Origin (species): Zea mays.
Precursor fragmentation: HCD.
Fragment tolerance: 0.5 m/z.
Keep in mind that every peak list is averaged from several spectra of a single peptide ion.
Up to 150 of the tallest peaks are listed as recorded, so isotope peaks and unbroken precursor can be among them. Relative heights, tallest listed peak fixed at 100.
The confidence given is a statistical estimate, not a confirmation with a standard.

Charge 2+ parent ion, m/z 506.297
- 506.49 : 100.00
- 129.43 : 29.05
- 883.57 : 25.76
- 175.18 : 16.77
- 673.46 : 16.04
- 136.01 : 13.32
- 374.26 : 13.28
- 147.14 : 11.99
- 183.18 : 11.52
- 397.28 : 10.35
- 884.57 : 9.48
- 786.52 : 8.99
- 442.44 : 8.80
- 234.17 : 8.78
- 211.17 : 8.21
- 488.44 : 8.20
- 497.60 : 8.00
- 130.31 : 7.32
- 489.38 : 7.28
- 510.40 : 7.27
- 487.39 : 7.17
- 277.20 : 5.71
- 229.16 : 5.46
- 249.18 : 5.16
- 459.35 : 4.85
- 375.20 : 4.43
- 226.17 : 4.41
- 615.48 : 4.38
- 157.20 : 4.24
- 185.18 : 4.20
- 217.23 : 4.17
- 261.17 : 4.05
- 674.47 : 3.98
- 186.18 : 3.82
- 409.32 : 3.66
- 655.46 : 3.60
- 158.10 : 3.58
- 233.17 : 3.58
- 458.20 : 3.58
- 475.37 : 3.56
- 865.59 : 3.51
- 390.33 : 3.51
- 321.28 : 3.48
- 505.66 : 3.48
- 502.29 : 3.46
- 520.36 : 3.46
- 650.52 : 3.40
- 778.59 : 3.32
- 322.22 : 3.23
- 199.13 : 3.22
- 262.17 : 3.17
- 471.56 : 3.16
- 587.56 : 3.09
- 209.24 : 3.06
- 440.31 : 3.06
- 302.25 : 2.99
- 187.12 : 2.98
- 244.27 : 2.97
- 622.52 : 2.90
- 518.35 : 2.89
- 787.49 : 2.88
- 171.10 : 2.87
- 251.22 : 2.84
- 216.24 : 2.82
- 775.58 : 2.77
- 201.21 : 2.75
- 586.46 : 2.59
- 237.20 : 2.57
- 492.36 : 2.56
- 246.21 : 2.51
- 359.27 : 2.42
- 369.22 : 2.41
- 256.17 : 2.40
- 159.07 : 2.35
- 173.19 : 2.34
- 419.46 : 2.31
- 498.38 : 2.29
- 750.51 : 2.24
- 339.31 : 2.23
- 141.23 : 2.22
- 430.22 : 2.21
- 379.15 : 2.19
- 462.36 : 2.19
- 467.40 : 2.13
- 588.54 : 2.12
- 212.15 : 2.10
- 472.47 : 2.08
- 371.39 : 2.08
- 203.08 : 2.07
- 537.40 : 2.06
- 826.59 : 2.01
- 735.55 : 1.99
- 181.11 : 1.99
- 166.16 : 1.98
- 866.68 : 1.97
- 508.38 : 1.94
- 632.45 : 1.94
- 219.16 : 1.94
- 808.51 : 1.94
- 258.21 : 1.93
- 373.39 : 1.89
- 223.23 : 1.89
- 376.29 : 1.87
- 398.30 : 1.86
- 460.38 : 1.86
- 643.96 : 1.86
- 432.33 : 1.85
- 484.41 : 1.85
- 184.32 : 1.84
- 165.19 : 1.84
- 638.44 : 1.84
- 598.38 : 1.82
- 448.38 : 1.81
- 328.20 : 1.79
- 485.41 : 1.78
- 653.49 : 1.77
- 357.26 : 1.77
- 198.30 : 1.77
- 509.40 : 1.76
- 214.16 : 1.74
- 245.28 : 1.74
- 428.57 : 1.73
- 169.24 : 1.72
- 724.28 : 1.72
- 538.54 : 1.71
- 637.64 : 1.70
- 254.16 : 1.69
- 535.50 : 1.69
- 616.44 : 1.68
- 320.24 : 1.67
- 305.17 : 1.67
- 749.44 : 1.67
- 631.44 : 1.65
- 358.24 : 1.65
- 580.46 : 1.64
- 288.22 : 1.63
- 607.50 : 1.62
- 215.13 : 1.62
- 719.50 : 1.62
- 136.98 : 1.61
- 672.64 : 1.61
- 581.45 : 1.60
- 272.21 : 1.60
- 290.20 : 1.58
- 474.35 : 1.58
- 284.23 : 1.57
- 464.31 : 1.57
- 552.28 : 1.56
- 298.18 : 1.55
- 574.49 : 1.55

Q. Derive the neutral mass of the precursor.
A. 1010.579 Da [(m/z − 1.00728) × 2].

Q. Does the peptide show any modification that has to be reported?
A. No, none to report.

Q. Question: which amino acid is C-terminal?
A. Lysine, symbol K.

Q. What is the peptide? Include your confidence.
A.
1. KPIYLYSK	99%

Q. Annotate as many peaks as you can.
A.
- immonium Y, 136.01
- y1, 147.14
- a2, 198.30
- b2-NH3, 209.24
- y2-H2O, 216.24
- y2-NH3, 217.23
- b2, 226.17
- y2, 234.17
- b3-H2O, 321.28
- b3, 339.31
- y3, 397.28
- y3 M+1, 398.30
- y7(2+), 442.44
- b4-H2O, 484.41
- y4-H2O, 492.36
- p-H2O(2+), 497.60
- b4, 502.29
- y4, 510.40
- b5, 615.48
- b5 M+1, 616.44
- y5-H2O, 655.46
- y5, 673.46
- y5 M+1, 674.47
- b6, 778.59
- y6, 786.52
- y6 M+1, 787.49
- b7, 865.59
- b7 M+1, 866.68
- y7, 883.57
- y7 M+1, 884.57

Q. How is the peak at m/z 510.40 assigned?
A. m/z 510.40 represents y4, namely the last 4 residues (LYSK), charge 1+.